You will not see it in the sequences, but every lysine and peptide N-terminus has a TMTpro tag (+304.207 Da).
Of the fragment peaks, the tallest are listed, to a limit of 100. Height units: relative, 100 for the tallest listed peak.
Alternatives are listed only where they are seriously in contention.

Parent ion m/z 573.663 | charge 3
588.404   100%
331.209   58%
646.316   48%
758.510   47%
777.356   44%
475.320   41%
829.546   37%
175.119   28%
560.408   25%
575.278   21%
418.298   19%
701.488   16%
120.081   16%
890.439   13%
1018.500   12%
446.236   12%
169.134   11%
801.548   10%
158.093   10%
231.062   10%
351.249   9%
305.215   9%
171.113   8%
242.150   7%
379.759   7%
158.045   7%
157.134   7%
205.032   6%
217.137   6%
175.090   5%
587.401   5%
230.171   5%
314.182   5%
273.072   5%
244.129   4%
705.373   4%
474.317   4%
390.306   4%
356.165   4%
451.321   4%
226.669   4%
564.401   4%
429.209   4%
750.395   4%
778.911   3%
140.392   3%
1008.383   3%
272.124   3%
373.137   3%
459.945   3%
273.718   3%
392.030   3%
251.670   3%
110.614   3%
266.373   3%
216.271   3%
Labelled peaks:
175.119  y1 +R
331.209  y3 +GV
446.236  y4 +D
575.278  y5 +E
646.316  y6 +A
777.356  y7 +M
890.439  y8 +L
1018.500  y10 +GA
418.298  b1 +L
475.320  b2 +G
588.404  b3 +L
701.488  b4 +L
758.510  b5 +G
829.546  b6 +A
158.093  y1-NH3
314.182  y3-NH3
429.209  y4-NH3
390.306  a1
560.408  a3
801.548  a6
171.113  internal GL
242.150  internal LGA
272.124  internal DGV
373.137  internal AEDG
305.215  cleaved tag
Best hit: LGLLGALMAEDGVR
Reliability: 0.99
Next best: none in contention
Mods: only the fixed ones
Molecular formula: C69[13C]7H132N18[15N]2O22S
Explained intensity: 79%
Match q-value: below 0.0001
Protein: Sentrin-specific protease 3 (SENP3, Q9H4L4)
Protein positions: 197-210
Precursor neutral mass: 1717.967 Da
Stretches of unproven order: G12-V13

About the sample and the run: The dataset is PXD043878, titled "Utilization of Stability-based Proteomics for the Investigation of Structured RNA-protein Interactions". Biological source: Homo sapiens. Sample details: strain: LNCaP; material: nuclear lysate. The digestion used trypsin. MS2 spectra: HCD, acquired on Orbitrap Exploris 480.